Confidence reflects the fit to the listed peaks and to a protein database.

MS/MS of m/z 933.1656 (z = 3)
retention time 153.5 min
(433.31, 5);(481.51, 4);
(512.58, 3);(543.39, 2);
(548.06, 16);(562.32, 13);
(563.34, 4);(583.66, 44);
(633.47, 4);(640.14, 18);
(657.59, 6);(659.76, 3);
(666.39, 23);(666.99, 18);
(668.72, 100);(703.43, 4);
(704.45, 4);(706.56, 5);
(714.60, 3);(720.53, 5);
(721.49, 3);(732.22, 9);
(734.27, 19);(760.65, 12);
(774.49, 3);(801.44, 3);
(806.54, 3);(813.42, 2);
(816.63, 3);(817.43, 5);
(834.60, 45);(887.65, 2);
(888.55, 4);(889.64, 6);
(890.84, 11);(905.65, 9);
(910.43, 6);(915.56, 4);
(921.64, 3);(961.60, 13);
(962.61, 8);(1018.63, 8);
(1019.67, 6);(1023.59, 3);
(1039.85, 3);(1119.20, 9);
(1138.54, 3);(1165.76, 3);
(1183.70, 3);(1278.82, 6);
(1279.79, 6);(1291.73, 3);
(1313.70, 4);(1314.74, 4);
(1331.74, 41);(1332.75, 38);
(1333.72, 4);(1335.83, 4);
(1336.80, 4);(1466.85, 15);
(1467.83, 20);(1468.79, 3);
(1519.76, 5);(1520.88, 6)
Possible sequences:
* [TMT6plex]-GSSTPPGPIAALGMPDTGPGSSSLGK[TMT6plex]: confident
PTMs: a TMT 6/10/11-plex tag on the N-terminus and a TMT 6/10/11-plex tag on K26; Elemental formula: C115[13C]8H203N29[15N]2O40S; Calculated monoisotopic mass: 2796.4733 Da; Explained intensity: 71%; Bonds covered: 13 of 25; Protein: FYVE, RhoGEF and PH domain-containing protein 3 (FGD3, Q5JSP0); Location: 6-31; Organism: Homo sapiens; Neutral mass: 2796.475 Da; Order taken from the database: G1-T4, P5-G7, P15-T17, P19-S21, S23-K26
Fragment ions:
(433.31, 5) none;(481.51, 4) y8 2+;
(512.58, 3) none;(543.39, 2) none;
(548.06, 16) b10 2+;(562.32, 13) b4;
(563.34, 4) b4 isotope;(583.66, 44) b11 2+;
(633.47, 4) y4;(640.14, 18) b12 2+;
(657.59, 6) none;(659.76, 3) none;
(666.39, 23) y12 2+;(666.99, 18) none;
(668.72, 100) b13 2+;(703.43, 4) y5-NH3;
(704.45, 4) none;(706.56, 5) none;
(714.60, 3) none;(720.53, 5) y5;
(721.49, 3) y5 isotope;(732.22, 9) y13 2+;
(734.27, 19) b14 2+;(760.65, 12) y14 2+;
(774.49, 3) none;(801.44, 3) none;
(806.54, 3) none;(813.42, 2) b7;
(816.63, 3) none;(817.43, 5) none;
(834.60, 45) none;(887.65, 2) none;
(888.55, 4) none;(889.64, 6) none;
(890.84, 11) b17 2+;(905.65, 9) none;
(910.43, 6) b8;(915.56, 4) none;
(921.64, 3) none;(961.60, 13) y8;
(962.61, 8) y8 isotope;(1018.63, 8) y9;
(1019.67, 6) y9 isotope;(1023.59, 3) b9;
(1039.85, 3) none;(1119.20, 9) none;
(1138.54, 3) none;(1165.76, 3) b11;
(1183.70, 3) none;(1278.82, 6) b12;
(1279.79, 6) b12 isotope;(1291.73, 3) none;
(1313.70, 4) y12-H2O;(1314.74, 4) none;
(1331.74, 41) y12;(1332.75, 38) y12 isotope;
(1333.72, 4) none;(1335.83, 4) b13;
(1336.80, 4) b13 isotope;(1466.85, 15) b14;
(1467.83, 20) none;(1468.79, 3) none;
(1519.76, 5) y14;(1520.88, 6) y14 isotope

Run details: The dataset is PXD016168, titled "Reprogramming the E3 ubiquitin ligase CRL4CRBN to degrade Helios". Source species: Homo sapiens. Sample details: run type: fraction series; strain: Jurkat; material: cells; health: T-cell acute lymphoblastic leukemia cell line; time: 4 hours; tmt channels: vehicle (DMSO) x3, ALV1 1 µM, ALV2 1 µM; fraction: 23. Enzyme: trypsin. Peptides were fragmented with CID and the spectra were recorded on Orbitrap Fusion Lumos. The fragment scans are low resolution (about ±0.5 m/z).